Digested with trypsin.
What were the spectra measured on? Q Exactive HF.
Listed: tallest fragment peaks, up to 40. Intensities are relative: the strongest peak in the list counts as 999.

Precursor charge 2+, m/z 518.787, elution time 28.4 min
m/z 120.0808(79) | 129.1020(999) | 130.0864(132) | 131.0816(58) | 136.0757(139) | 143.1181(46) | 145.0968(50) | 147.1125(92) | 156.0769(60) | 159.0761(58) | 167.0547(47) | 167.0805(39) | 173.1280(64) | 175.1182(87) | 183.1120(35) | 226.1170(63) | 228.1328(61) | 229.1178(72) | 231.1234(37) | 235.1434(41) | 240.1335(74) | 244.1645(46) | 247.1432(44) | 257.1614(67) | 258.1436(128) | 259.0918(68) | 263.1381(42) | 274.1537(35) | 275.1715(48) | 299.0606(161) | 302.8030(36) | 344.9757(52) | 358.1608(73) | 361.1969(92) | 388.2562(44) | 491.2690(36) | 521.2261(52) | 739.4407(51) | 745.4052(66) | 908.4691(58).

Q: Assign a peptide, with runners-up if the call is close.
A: KYVEEIQK [confident]

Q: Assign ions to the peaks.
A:
y(1)-H2O	129.10
imm. Y	136.08
y(1)-NH3	130.09
y(2)-NH3	258.14
y(1)	147.11
VEE internal	358.16
y(2)-H2O	257.16
y(6)	745.41
y(7)	908.47
YVEE internal	521.23
y(2)	275.17
y(3)	388.26
b(2)-H2O	274.15

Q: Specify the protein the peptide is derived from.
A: Large ribosomal subunit protein eL15 (rpl15, O13418, Aspergillus niger), residues 5 to 12; it is shared, with other genes numbering 5.

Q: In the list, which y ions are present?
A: y1, y2, y3, y6 and y7.

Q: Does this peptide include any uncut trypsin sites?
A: n = 1; after K1.

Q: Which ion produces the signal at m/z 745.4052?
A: Peak at m/z 745.4052, assigned y(6): the last 6 residues (VEEIQK), charge 1+.